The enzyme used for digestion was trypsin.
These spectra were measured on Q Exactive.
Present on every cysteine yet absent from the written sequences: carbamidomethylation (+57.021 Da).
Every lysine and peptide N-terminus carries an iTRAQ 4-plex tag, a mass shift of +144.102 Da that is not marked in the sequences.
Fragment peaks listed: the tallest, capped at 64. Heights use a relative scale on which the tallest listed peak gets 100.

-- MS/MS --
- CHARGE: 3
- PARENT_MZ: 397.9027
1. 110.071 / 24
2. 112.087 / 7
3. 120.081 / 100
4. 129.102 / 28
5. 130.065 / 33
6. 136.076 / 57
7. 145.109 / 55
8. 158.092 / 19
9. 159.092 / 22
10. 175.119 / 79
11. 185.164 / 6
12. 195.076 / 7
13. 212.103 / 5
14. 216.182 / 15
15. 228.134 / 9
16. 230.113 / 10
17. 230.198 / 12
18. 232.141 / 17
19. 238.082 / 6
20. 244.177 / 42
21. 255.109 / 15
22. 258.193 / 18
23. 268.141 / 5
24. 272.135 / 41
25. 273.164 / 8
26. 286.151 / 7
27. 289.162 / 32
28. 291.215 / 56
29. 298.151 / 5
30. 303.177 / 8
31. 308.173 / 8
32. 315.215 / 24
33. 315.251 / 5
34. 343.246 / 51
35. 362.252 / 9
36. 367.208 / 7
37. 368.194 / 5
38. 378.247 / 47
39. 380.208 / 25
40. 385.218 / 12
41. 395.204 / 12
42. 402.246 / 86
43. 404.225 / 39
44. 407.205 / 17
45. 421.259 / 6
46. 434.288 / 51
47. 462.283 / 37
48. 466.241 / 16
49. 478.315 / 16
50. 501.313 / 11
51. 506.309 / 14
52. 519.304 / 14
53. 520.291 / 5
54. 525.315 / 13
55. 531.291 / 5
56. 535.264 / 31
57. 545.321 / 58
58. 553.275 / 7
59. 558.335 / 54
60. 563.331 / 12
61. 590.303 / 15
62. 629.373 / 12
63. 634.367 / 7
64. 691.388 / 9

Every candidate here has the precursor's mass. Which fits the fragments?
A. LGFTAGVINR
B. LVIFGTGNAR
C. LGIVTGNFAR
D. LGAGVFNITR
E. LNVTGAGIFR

A - LGFTAGVINR. Ion types: b and y; matched: 12 for A, 2 for B, 3 for C, 3 for D and 4 for E.

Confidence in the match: 99%
Fragment ions:
175.119 → y1
289.162 → y2
402.246 → y3
501.313 → y4
558.335 → y5
629.373 → y6
258.193 → b1
315.215 → b2
462.283 → b3
563.331 → b4
634.367 → b5
691.388 → b6
158.092 → y1-NH3
272.135 → y2-NH3
385.218 → y3-NH3
545.321 → b4-H2O
230.198 → a1
434.288 → a3
212.103 → int(TAG-H2O)
228.134 → int(IN)
230.113 → int(TAG)
112.087 → imm R-NH3
120.081 → imm F
145.109 → cleaved tag